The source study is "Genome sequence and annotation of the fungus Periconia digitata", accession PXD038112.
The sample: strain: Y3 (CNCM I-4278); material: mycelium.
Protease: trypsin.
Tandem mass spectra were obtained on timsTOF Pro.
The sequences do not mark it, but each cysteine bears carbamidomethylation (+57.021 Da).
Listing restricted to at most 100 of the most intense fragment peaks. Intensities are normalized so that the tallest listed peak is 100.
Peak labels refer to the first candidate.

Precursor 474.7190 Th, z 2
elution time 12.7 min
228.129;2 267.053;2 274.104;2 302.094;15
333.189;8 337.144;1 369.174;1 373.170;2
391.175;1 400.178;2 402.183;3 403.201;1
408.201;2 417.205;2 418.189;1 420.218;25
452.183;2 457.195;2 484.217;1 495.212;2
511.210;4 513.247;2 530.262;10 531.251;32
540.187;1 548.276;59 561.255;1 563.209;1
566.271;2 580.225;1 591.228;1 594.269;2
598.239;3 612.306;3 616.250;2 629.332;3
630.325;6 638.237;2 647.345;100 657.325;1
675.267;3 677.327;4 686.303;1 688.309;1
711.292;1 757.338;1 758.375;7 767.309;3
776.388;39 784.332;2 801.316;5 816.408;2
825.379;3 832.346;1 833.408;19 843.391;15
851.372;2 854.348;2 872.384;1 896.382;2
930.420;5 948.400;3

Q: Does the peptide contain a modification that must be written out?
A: Negative.

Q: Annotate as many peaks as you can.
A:
333.189 → y2
420.218 → y3
548.276 → y4
647.345 → y5
776.388 → y6
833.408 → y7
417.205 → y7(2+)
302.094 → b3
616.250 → b6
530.262 → y4-H2O
531.251 → y4-NH3
629.332 → y5-H2O
630.325 → y5-NH3
758.375 → y6-H2O
408.201 → y7-H2O(2+)
511.210 → b5-H2O
598.239 → b6-H2O
274.104 → a3

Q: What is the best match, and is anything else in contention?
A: DGEVQSWK, probability 99%